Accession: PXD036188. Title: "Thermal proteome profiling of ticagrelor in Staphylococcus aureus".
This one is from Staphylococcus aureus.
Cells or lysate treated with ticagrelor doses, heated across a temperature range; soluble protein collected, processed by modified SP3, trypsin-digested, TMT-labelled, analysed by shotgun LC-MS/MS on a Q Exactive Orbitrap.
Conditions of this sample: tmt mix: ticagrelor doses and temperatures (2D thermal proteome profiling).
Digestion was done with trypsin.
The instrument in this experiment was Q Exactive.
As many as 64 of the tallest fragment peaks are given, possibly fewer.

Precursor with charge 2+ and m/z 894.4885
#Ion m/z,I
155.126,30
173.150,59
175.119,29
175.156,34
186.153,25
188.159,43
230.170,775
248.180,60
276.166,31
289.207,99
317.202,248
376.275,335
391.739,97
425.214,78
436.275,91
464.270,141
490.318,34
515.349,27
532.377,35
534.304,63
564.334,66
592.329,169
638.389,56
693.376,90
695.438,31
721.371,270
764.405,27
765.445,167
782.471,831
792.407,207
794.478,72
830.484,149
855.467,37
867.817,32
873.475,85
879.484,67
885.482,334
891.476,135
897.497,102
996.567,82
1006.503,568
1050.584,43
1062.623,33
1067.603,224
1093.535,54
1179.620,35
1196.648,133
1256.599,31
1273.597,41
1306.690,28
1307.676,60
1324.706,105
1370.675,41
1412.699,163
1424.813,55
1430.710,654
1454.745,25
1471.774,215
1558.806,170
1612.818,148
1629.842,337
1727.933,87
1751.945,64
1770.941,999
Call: (+229.16)-SFQEAVDSYRK(+229.16) (confident)
Modifications: a TMT 6/10/11-plex tag on the N-terminus and a TMT 6/10/11-plex tag on K11 | Molecular formula: C74[13C]8H128N18[15N]2O24 | Theoretical neutral mass: 1786.9619 Da | Bond coverage: 10 of 10 | From protein: Putative phosphoesterase SAV1015 (SAV1015, Q99V77) | Residues the ladder does not order: none
Assigned peaks: {"230.17": "intact tag", "289.21": "a1", "317.20": "b1", "376.28": "y1", "436.28": "a2", "464.27": "b2", "515.35": "y2-NH3", "532.38": "y2", "534.30": "y7++", "564.33": "a3", "592.33": "b3", "693.38": "a4", "695.44": "y3", "721.37": "b4", "765.45": "y4-NH3", "782.47": "y4", "792.41": "b5", "879.48": "y5-H2O", "885.48": "precursor-H2O++", "891.48": "b6", "897.50": "y5", "996.57": "y6", "1006.50": "b7", "1050.58": "y7-NH3", "1067.60": "y7", "1093.54": "b8", "1179.62": "y8-NH3", "1196.65": "y8", "1256.60": "b9", "1306.69": "y9-H2O", "1307.68": "y9-NH3", "1324.71": "y9", "1412.70": "b10", "1454.75": "y10-NH3", "1471.77": "y10"}